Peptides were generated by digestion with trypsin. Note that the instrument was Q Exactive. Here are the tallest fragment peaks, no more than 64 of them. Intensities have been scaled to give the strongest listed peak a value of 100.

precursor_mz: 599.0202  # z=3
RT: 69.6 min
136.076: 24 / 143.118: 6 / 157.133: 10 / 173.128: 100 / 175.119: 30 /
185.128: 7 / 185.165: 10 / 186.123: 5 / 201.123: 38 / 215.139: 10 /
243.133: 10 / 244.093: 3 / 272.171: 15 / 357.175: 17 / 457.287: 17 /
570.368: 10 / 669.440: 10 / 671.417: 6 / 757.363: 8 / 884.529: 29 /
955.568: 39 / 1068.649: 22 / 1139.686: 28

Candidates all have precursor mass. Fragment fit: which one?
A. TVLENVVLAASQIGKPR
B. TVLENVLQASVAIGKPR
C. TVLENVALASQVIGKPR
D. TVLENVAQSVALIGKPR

It is C, TVLENVALASQVIGKPR.

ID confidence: very high
Fragment annotation:
157.133 AL-CO internal
173.128 a2
175.119 y1
185.128 AL internal
186.123 GK internal
201.123 b2
215.139 LE-CO internal
243.133 LE internal
244.093 EN internal
272.171 y2
357.175 LEN internal
457.287 y4
570.368 y5
669.440 y6
884.529 y8
955.568 y9
1068.649 y10
1139.686 y11